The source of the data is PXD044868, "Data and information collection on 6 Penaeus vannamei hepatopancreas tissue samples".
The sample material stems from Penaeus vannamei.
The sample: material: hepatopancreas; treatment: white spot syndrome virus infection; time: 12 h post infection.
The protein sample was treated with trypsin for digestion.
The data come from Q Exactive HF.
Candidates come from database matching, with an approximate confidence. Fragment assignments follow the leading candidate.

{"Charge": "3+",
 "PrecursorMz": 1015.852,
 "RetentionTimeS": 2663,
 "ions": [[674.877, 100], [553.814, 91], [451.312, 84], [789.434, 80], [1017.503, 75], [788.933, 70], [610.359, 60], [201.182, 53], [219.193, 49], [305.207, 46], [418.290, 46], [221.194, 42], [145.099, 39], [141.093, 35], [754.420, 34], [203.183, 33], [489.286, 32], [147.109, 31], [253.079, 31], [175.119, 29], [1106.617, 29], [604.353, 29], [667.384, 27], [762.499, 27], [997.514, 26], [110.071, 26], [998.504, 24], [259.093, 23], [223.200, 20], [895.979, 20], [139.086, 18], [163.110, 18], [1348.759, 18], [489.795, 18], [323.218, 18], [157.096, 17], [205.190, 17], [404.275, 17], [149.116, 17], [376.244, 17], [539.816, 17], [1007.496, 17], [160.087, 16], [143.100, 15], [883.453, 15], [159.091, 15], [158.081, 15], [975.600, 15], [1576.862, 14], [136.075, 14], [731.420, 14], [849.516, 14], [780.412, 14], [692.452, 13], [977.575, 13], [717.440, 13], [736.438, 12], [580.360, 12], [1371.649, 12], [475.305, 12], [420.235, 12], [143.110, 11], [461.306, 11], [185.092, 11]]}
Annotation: 674.877 [b8^2+], 553.814 [b6^2+], 451.312 [y1], 789.434 [b10^2+ isotope], 788.933 [b10^2+], 610.359 [b7^2+], 754.420 [y4], 489.286 [b5^2+], 1106.617 [b6], 667.384 [y3], 997.514 [y6], 895.979 [b12^2+], 1348.759 [b8], 883.453 [y5], 1576.862 [b10], 731.420 [b9^2+], 849.516 [b4], 780.412 [b10-17^2+], 977.575 [b5], 736.438 [b3], 580.360 [y2], 461.306 [b1]
Candidate sequences: {"(itraq8)-RFQIQEIEIDVDEENESSEK(itraq8)": "99%"}
Bond coverage: 16 of 19 | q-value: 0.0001 | Precursor neutral mass: 3044.534 Da | Peptide ends: one end was not made by the enzyme | Order not shown by the fragments: F2-Q3, V11-D12